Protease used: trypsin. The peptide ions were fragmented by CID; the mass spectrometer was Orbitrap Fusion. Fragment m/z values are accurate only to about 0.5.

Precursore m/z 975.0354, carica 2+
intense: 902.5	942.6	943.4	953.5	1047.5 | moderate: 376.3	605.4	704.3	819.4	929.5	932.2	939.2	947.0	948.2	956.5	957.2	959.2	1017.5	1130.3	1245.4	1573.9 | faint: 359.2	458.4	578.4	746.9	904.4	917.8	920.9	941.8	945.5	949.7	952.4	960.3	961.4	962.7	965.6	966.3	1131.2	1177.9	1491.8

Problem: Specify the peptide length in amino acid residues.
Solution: 13 residues.

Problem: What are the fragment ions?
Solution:
  376.3 y1
  578.4 y3
  902.5 y6
  1017.5 y7
  1130.3 y8
  1245.4 y9
  1491.8 y11
  746.9 y11++
  458.4 b2
  605.4 b3
  704.3 b4
  819.4 b5
  932.2 b6
  1047.5 b7
  904.4 a6
  1573.9 b12 or y12-NH3
  1131.2 y8 iso1

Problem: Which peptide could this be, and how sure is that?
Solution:
#1 [TMT6plex]-EVFVDIDPQVSDK[TMT6plex] (very high)

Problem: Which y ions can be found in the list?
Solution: y1, y3, y6, y7, y8, y9 and y11.